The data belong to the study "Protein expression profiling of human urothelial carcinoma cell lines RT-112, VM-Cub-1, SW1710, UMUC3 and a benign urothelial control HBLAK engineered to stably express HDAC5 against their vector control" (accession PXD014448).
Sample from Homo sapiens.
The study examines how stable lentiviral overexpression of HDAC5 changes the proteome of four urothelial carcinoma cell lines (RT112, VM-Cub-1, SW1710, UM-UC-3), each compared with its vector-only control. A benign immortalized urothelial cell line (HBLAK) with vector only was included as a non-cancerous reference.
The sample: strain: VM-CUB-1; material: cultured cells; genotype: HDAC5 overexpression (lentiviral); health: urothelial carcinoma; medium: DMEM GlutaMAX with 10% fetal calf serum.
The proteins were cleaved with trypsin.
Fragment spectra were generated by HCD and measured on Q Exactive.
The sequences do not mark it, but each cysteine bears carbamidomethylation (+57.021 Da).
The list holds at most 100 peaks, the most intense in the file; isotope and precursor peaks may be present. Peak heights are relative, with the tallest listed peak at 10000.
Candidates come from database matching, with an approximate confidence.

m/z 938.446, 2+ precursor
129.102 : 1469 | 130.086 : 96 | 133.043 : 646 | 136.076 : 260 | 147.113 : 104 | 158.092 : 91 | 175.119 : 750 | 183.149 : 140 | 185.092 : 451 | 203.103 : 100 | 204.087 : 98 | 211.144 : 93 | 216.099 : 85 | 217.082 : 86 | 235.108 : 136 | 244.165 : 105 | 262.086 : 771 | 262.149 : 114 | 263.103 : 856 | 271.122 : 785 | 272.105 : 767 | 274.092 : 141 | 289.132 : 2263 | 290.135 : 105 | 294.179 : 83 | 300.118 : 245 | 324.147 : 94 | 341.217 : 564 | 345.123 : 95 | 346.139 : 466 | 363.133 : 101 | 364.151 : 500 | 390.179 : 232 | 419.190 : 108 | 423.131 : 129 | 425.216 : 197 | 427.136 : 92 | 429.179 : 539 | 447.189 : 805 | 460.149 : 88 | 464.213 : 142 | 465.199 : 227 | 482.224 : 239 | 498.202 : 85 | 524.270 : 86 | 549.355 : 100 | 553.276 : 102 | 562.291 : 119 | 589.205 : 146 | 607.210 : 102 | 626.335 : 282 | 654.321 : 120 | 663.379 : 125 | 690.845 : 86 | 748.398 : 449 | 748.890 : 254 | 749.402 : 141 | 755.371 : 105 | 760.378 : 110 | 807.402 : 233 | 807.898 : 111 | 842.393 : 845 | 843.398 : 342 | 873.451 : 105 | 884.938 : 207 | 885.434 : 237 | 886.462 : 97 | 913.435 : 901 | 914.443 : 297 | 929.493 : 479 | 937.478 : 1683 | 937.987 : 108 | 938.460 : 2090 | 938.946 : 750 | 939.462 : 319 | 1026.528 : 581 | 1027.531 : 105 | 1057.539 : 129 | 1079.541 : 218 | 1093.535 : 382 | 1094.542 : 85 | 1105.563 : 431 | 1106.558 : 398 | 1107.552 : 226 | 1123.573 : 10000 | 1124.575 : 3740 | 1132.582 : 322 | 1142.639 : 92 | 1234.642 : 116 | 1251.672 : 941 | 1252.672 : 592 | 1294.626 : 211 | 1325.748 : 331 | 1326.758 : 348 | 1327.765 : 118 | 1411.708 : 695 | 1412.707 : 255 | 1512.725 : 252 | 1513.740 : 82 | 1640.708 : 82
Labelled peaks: 175.119 y1 | 262.149 y2 | 425.216 y3 | 553.276 y4 | 654.321 y5 | 755.371 y6 | 842.393 y7 | 913.435 y8 | 1026.528 y9 | 1123.573 y10 | 562.291 y10^2+ | 1251.672 y11 | 626.335 y11^2+ | 1411.708 y12 | 807.402 y14^2+ | 263.103 b2 | 364.151 b3 | 465.199 b4 | 158.092 y1-NH3 | 1105.563 y10-H2O | 1234.642 y11-NH3 | 346.139 b3-H2O | 447.189 b4-H2O | 607.210 b5-H2O | 235.108 a2 | 183.149 internal PL-CO | 185.092 internal TT-H2O | 203.103 internal TT | 211.144 internal PL | 217.082 internal DT | 262.086 internal TC | 289.132 internal CK | 290.135 internal STT | 345.123 internal TTC-H2O | 363.133 internal TTC | 390.179 internal TCK | 133.043 imm. C(cam) | 136.076 imm. Y | 807.898 y14^2+ isotope | 843.398 y7 isotope | 914.443 y8 isotope | 1027.531 y9 isotope | 1106.558 y10-H2O isotope | 1107.552 y10-H2O 2nd isotope | 1124.575 y10 isotope | 1252.672 y11 isotope | 1412.707 y12 isotope
Peptide: FDTTCKPLASTTQYSR [near certain]
PTMs: only the fixed ones | Share of listed intensity explained: 66% | Backbone bonds with an ion: 14 of 15 | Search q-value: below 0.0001 | Observed mass: 1874.877 Da | Order not shown by the fragments: F1-D2